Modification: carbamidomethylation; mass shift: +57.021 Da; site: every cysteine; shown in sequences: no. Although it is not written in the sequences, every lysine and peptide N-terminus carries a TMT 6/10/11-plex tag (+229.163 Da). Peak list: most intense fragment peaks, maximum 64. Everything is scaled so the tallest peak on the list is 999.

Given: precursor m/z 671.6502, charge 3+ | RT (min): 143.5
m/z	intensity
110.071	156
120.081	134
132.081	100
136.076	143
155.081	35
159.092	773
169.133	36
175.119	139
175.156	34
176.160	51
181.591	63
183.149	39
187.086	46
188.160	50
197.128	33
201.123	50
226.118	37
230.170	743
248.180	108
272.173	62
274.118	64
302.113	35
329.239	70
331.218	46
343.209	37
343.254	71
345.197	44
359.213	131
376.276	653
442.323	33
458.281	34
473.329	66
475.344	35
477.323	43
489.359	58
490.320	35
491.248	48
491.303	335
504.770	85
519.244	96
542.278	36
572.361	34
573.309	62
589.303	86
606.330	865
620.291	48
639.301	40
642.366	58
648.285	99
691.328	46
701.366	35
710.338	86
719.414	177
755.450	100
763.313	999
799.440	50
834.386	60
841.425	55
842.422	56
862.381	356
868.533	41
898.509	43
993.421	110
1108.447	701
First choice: ECEDVMDWIN[+0.9840]DK, secure, 99%
PTMs: deamidation on N10
Elemental formula: C80[13C]8H135N17[15N]2O30S2
From protein: Spectrin alpha chain, non-erythrocytic 1 (SPTAN1, A0A0B8RZ36)
Precursor neutral mass: 2011.929 Da
Residues the ladder does not order: none
Annotation: immonium W 159.092 | tag ion 230.170 | internal DW-CO 274.118 | internal DW 302.113 | a1 331.218 | b1 359.213 | y1 376.276 | a2 491.248 | y2 491.303 | b2 519.244 | y3-NH3 589.303 | y3 606.330 | a3 620.291 | b3 648.285 | y4 719.414 | b4 763.313 | a5 834.386 | b5 862.381 | b6 993.421 | b7 1108.447

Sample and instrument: Sampled organism(s): Sus scrofa domesticus. Recorded for this sample: material: lung tissue; tmt mix: control and hydrogen sulfide inhalation lung samples; fraction: fraction 4. Protease for the digest: trypsin. Acquisition: HCD on Orbitrap Fusion Lumos.